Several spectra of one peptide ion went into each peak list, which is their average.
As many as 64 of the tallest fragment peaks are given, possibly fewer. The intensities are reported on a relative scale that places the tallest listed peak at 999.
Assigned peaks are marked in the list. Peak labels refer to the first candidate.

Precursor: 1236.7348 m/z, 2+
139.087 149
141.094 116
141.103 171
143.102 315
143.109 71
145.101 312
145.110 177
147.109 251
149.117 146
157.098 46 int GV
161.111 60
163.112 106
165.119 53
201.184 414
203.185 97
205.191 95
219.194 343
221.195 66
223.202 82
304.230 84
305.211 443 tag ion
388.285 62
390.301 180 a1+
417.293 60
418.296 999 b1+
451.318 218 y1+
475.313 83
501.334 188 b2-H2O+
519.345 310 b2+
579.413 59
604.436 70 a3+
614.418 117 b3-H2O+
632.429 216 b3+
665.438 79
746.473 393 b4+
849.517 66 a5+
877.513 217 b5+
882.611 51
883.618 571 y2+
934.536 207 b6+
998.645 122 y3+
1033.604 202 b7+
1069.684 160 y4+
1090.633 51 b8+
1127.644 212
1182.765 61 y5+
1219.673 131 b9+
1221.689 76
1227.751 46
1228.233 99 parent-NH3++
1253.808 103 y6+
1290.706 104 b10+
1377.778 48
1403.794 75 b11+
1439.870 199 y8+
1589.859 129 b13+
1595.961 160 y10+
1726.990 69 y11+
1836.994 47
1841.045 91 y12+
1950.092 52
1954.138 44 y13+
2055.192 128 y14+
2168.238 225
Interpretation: (+304.21)-ITLNMGVGEAIADK(+304.21)K(+304.21)
Probability correct: 99%
Competing matches: none close
Matched intensity: 59%; Bonds covered: 14 of 14; Protein match: Large ribosomal subunit protein uL5 (rplE, P62399); Organism: Escherichia coli; Order not shown by the fragments: none

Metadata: The material is from Escherichia coli. The peptide ions were fragmented by HCD.